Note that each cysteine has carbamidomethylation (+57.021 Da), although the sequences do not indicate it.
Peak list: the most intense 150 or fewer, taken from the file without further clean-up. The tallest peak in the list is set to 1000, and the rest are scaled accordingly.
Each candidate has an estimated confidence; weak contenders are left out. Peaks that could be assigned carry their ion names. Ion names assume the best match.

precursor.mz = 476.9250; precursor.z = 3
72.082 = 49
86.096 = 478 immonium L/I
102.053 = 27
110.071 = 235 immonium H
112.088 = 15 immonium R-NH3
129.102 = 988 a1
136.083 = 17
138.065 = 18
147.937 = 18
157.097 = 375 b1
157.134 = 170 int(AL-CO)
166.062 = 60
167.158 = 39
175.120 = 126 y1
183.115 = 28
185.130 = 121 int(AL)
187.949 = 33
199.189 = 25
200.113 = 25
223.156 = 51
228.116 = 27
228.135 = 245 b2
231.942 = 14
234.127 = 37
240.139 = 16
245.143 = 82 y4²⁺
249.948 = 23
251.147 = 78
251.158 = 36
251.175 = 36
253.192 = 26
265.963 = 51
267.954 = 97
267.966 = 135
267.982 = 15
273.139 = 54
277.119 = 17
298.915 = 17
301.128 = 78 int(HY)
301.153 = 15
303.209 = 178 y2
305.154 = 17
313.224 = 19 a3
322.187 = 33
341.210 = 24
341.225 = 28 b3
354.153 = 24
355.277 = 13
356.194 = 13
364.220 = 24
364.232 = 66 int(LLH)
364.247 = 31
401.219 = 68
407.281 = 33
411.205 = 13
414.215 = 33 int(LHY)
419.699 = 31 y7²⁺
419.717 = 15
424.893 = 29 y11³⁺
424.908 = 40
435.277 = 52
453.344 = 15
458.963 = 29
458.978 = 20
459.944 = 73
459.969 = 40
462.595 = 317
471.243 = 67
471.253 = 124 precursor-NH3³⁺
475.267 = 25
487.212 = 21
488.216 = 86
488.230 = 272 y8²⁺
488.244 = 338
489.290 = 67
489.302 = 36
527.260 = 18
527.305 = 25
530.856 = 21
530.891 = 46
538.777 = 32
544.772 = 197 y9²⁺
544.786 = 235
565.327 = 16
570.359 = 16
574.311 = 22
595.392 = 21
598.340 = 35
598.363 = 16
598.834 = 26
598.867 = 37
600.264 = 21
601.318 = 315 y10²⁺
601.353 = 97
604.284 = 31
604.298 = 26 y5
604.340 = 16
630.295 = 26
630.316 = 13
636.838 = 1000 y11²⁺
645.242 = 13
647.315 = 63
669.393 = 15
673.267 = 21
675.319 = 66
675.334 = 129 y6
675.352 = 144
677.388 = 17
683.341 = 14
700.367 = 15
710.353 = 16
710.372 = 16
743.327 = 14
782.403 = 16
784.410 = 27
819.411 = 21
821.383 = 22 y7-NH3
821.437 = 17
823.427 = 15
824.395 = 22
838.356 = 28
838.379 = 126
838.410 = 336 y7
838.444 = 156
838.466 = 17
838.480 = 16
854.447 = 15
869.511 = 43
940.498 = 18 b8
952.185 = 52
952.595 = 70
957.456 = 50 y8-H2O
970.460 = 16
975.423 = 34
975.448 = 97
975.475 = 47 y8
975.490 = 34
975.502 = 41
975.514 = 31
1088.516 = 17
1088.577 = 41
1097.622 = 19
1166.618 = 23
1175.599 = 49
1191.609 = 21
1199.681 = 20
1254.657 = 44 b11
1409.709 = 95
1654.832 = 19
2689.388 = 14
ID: [Carbamyl]-IALLHYADGEKR
Match confidence: 0.90
PTMs: carbamylation on the N-terminus | Intensity explained: 54% | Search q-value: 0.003 | From protein: Large ribosomal subunit protein uL2 (rplB, A0ABN8UUH1) | Protein positions: 92-103 | Neutral mass: 1427.753 Da | Residues the ladder does not order: G9-E10

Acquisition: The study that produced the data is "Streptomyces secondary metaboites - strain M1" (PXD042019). Sample: Streptomyces globisporus. Sample details: strain: M1 (rhizosphere isolate); material: mycelium (intracellular proteins); time: 3 days; extract: tryptic/Lys-C peptides of TCA-precipitated protein. The peptides result from digestion with trypsin. The measurements were made on TripleTOF 5600.